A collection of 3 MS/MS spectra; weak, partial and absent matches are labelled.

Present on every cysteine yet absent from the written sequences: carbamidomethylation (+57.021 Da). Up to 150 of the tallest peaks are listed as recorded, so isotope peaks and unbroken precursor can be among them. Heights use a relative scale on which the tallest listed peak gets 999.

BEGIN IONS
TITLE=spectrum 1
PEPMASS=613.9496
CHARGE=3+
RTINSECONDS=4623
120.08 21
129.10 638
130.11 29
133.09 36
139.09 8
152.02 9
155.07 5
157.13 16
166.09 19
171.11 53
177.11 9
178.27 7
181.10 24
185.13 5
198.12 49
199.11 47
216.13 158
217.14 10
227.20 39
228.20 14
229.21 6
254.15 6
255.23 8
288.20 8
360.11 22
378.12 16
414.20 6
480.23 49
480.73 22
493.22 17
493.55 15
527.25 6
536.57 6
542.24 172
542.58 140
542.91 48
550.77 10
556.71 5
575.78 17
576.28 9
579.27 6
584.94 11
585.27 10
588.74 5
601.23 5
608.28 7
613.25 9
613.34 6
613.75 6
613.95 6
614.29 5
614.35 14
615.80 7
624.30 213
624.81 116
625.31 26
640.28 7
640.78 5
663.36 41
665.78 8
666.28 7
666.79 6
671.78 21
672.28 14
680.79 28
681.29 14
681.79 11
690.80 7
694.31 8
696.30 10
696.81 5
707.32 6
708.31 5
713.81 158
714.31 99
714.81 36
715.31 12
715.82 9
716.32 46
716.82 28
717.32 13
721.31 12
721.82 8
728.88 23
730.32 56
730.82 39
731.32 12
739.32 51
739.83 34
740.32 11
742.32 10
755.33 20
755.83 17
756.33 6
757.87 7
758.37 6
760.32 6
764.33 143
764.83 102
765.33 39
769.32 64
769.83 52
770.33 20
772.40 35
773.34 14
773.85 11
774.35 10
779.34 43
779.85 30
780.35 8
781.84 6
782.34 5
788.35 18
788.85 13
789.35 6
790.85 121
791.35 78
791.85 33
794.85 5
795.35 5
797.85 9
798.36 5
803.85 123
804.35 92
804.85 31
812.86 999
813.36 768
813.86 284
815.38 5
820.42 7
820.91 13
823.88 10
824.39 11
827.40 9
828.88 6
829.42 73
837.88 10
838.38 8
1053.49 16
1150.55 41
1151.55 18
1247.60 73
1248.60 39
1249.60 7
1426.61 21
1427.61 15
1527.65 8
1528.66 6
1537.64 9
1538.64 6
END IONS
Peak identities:
mz,ion
1150.55,y9+
575.78,y9++
690.80,y11++ +DD
797.85,y13++ +VD
694.31,b12++
739.32,y12-H2O++
216.13,a2+
217.14,a2+ iso1
576.28,y9++ iso1
739.83,y12-H2O++ iso1
740.32,y12-H2O++ iso2
798.36,y13++ iso1
1151.55,y9+ iso1
Sequence: KDVDDDSDERVLM[Oxidation]ER selected as M+2
Certainty: 0.30
Competing matches: something unlisted (0.70)
Observed mass: 1838.827 Da (M+2 peak)

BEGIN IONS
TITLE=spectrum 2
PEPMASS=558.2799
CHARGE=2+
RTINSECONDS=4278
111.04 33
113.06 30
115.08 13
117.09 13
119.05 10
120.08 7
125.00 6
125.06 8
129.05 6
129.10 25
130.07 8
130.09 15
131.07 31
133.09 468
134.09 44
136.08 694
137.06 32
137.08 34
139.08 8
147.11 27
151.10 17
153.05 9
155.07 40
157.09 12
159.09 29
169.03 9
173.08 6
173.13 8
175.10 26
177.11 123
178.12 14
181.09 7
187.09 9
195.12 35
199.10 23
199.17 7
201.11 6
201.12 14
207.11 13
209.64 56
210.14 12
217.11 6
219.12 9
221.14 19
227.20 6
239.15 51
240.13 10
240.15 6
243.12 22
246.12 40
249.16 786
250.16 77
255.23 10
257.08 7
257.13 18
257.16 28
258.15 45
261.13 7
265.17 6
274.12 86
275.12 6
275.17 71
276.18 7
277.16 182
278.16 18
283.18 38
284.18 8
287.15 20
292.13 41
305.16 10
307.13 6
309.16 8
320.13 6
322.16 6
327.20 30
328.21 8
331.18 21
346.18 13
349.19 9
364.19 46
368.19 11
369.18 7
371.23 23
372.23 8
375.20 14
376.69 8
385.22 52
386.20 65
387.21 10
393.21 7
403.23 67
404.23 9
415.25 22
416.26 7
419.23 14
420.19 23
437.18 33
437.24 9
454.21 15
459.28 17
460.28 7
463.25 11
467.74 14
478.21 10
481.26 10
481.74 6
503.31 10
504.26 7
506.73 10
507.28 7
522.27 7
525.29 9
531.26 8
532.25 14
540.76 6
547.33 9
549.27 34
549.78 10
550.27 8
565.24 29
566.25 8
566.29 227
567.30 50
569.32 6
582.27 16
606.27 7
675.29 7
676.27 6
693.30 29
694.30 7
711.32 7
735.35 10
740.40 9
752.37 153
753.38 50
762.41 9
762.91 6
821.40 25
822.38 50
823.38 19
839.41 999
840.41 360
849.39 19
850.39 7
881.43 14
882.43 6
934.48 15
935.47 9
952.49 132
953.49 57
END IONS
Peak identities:
mz,ion
147.11,y1+ +K
275.17,y2+ +Q
403.23,y3+ +Q
566.29,y4+ +Y
752.37,y5+ +W
376.69,y5++
839.41,y6+ +S
952.49,y7+ +L
277.16,b2+ +YL
364.19,b3+ +S
129.10,y1-H2O+
130.09,y1-NH3+
257.16,y2-H2O+
258.15,y2-NH3+
385.22,y3-H2O+
386.20,y3-NH3+
735.35,y5-NH3+
821.40,y6-H2O+
822.38,y6-NH3+
934.48,y7-H2O+
467.74,y7-H2O++
346.18,b3-H2O+
532.25,b4-H2O+
249.16,a2+
549.27,p-H2O++
173.13,internal-LS-CO
201.12,internal-LS
246.12,internal-SW-CO
257.13,internal-QQ
274.12,internal-SW
292.13,internal-YQ
387.21,internal-LSW
420.19,internal-YQQ
437.18,internal-SWY
478.21,internal-WYQ
550.27,internal-LSWY
565.24,internal-SWYQ
606.27,internal-WYQQ
136.08,imm. Y
159.09,imm. W
137.08,imm. Y iso1
250.16,a2+ iso1
275.12,internal-SW iso1
276.18,y2+ iso1
278.16,b2+ iso1
404.23,y3+ iso1
549.78,p-H2O++ iso1
566.25,internal-SWYQ iso1
567.30,y4+ iso1
753.38,y5+ iso1
823.38,y6-NH3+ iso1
840.41,y6+ iso1
953.49,y7+ iso1
Sequence: YLSWYQQK
Certainty: 0.99
Molecular formula: C54H74N12O14; Monoisotopic mass: 1114.5447 Da; Mass error: +0.4 ppm; Matched intensity: 72%; Observed mass: 1114.545 Da; Peptide ends: one end was not made by the enzyme; Order not fixed by the main ion series: none

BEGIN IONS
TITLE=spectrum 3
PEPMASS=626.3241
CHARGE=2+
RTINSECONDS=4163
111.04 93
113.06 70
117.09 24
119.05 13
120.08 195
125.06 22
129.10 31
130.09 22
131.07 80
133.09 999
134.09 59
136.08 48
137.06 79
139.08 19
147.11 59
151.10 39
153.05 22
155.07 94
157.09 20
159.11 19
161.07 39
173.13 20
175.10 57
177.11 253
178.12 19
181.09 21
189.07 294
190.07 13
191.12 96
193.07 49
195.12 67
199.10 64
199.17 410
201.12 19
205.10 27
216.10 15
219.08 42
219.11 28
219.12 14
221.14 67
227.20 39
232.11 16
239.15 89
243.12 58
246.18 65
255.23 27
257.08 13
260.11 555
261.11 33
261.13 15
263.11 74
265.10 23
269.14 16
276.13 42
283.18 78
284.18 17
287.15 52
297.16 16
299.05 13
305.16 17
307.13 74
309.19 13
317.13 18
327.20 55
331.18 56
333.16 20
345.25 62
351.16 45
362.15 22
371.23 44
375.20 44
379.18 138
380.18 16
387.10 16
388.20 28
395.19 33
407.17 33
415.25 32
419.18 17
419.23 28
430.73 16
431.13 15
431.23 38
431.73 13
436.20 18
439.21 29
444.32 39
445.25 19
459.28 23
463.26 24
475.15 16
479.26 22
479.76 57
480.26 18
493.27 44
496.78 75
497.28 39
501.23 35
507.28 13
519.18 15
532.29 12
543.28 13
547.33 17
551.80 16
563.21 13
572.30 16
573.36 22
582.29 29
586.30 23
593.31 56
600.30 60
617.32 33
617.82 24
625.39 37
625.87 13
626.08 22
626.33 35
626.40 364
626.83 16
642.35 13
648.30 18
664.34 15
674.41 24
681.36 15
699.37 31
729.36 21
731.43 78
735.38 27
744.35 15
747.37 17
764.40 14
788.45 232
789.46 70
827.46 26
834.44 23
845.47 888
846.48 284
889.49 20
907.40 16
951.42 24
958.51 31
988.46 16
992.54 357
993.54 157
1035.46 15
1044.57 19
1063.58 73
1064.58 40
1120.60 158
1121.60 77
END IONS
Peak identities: none
Sequence: not identified
Observed mass: 1250.634 Da

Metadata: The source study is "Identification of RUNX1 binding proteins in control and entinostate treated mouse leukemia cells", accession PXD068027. Sampled organism(s): Mus musculus. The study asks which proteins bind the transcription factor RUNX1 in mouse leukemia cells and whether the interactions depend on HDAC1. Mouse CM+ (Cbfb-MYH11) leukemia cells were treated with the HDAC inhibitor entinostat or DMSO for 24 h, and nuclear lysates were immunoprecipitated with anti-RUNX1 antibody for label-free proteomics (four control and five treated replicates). Nuclear lysate anti-RUNX1 immunoprecipitation; chloroform/methanol cleanup, DTT/iodoacetamide, trypsin digestion, C18 cleanup; nano-LC C18 50 cm, 155 min gradient. The sample: strain: CM+ leukemia cells (Cbfb+/56M, Mx1-Cre+), mixed C57BL/6;129S background; material: leukemia cells, nuclear lysate; health: acute myeloid leukemia; treatment: entinostat; time: 24 h; extract: anti-RUNX1 immunoprecipitation. The protease used was trypsin. Fragmentation was carried out by HCD, with Orbitrap Fusion Lumos as the instrument.